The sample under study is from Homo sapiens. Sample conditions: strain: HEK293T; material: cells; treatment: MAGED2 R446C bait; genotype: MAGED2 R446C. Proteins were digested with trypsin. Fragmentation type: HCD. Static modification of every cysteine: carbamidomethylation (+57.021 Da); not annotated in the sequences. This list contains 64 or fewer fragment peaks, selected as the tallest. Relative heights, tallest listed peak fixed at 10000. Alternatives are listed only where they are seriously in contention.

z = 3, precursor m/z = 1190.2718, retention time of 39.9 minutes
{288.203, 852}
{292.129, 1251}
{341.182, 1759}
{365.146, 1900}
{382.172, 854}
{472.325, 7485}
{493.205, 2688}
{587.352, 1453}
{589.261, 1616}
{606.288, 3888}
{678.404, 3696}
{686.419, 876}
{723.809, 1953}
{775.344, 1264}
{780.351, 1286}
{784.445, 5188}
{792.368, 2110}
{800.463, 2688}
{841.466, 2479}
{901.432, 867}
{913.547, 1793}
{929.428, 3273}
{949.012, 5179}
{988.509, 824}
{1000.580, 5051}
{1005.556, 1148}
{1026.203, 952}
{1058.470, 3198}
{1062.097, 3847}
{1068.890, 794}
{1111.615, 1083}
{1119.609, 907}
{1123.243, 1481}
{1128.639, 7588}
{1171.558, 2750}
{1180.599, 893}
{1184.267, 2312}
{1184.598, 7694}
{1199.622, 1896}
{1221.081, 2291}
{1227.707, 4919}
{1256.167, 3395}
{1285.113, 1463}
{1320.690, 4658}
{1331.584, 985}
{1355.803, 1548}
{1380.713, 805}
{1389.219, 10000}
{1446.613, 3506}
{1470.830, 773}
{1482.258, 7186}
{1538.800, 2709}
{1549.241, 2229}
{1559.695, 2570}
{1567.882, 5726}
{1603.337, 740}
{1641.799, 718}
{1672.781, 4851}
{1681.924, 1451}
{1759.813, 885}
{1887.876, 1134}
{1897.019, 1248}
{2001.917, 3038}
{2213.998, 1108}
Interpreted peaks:
288.203 → y2 +IR
472.325 → y4 +AI
587.352 → y5 +D
686.419 → y6 +V
800.463 → y7 +N
913.547 → y8 +L
1000.580 → y9 +S
1128.639 → y10 +Q
1227.707 → y11 +V
1355.803 → y12 +K
678.404 → y12²⁺
1470.830 → y13 +D
1567.882 → y14 +P
784.445 → y14²⁺
1681.924 → y15 +N
841.466 → y15²⁺
1897.019 → y17 +SQ
949.012 → y17²⁺
1005.556 → y18²⁺ +I
1062.097 → y19²⁺ +L
1119.609 → y20²⁺ +D
1199.622 → y21²⁺ +C
1256.167 → y22²⁺ +L
1320.690 → y23²⁺ +E
1389.219 → y24²⁺ +H
1482.258 → y25²⁺ +W
1538.800 → y26²⁺ +L
1068.890 → y27³⁺ +Q
1123.243 → y28³⁺ +Y
365.146 → b3 +SNY
493.205 → b4 +Q
606.288 → b5 +L
792.368 → b6 +W
929.428 → b7 +H
1058.470 → b8 +E
1171.558 → b9 +L
1331.584 → b10 +C
1446.613 → b11 +D
723.809 → b11²⁺
1559.695 → b12 +L
780.351 → b12²⁺
1672.781 → b13 +I
1759.813 → b14 +S
1887.876 → b15 +Q
2001.917 → b16 +N
2213.998 → b18 +PD
1221.081 → b20²⁺ +KV
1285.113 → b21²⁺ +Q
1549.241 → b26²⁺
1111.615 → y10-NH3
1380.713 → y24-NH3²⁺
589.261 → b5-NH3
775.344 → b6-NH3
901.432 → a7
1184.267 → parent-H2O³⁺
1184.598 → parent-NH3³⁺
292.129 → int(YQ)
341.182 → int(PDK)
Top candidate: SNYQLWHELCDLISQNPDKVQSLNVDAIIR
Estimated confidence: 99%
Monoisotopic mass: 3567.7780 Da
Precursor error: +4.4 ppm
Intensity explained: 97%
Bond coverage: 26 of 29
From protein: Pre-mRNA-splicing factor SYF1 (XAB2, Q9HCS7)
Location: 216-245
Taxon: Homo sapiens
Observed mass: 3567.794 Da
Residues whose order the peaks leave open: S1-N2, A27-I28, I29-R30